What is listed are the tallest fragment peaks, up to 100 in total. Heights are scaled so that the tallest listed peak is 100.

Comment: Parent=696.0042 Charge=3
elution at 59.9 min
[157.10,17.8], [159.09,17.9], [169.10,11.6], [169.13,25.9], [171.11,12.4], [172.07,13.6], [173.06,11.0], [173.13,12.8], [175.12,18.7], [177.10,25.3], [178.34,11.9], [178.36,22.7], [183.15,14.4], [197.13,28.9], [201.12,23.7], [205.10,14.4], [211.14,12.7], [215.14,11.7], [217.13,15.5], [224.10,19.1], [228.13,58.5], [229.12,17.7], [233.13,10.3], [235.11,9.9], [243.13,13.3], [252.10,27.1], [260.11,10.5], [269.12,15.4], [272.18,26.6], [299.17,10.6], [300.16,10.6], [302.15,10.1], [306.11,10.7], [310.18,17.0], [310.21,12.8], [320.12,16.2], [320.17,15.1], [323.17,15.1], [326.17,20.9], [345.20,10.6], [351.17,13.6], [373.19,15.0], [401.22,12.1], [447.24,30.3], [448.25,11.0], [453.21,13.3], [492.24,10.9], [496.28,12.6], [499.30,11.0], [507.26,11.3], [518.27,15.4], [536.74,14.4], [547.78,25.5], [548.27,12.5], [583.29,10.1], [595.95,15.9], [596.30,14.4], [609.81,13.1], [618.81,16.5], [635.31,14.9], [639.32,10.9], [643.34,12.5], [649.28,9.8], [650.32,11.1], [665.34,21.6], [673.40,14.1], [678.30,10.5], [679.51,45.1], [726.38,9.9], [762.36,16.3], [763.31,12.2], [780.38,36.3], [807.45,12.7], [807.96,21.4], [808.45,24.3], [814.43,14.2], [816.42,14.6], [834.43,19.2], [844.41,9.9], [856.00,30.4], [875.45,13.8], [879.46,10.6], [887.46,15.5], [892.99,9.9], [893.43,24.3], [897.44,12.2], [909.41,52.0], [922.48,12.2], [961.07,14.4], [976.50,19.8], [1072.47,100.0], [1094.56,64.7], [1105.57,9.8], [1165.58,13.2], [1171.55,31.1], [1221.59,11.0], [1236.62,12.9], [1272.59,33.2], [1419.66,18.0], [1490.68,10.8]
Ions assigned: 172.07 b2, 252.10 b3-NH3, 269.12 b3, 310.18 y2, 326.17 int(PVE), 351.17 b4-NH3, 447.24 y3, 496.28 int(PVEVA), 518.27 y4, 536.74 y8++, 596.30 b6, 650.32 b7-NH3, 665.34 y5, 762.36 y6-H2O, 780.38 y6, 897.44 b9-H2O, 909.41 y7, 1072.47 y8, 1171.55 y9, 1272.59 y10, 1419.66 y11, 1490.68 y12
Assignment: NGPVEVAFTVYEDFAHYK
Conf.: very high
Mods: none | Chemical formula: C98H136N22O29 | Calculated monoisotopic mass: 2084.9844 Da | Precursor error: +3.1 ppm | Explained intensity: 29% | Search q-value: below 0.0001 | Neutral mass: 2084.991 Da

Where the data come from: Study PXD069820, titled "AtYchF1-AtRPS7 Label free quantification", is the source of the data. Sample species: Arabidopsis thaliana. The sample: material: whole seedlings; time: 11 days old. Protease: trypsin. Instrument: Orbitrap Fusion Lumos, HCD.